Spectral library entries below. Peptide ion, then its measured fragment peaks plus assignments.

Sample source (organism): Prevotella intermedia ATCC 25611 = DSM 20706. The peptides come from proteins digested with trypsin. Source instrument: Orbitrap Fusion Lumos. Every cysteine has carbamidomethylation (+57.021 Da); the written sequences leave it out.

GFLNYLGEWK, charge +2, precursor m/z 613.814
86.10 36 imm L/I
120.08 36 imm F
129.10 6 y1-H2O
130.09 4 y1-NH3
136.08 6 imm Y
147.11 14 y1
159.09 12 imm W
177.10 100 a2
183.11 4
200.14 4 int(LN-CO)
205.10 59 b2
228.13 21 int(LN)
233.17 5
250.12 6 int(NY-CO)
272.16 5
273.16 5
278.11 8 int(NY)
300.16 5 int(LGE)
316.17 7 y2-NH3
318.18 11 b3
333.19 55 y2
346.18 5
387.20 6
391.20 15 int(LNY)
415.20 5 b4-NH3
444.23 6 y3-H2O
459.26 7
462.24 7 y3
519.26 67 y4
550.27 8
564.28 4
577.26 6
595.29 5 b5
632.34 54 y5
795.40 58 y6
892.42 17 y7-NH3
909.45 95 y7
1005.51 9 y8-NH3
1022.53 41 y8
1033.50 4
Match confidence: 0.99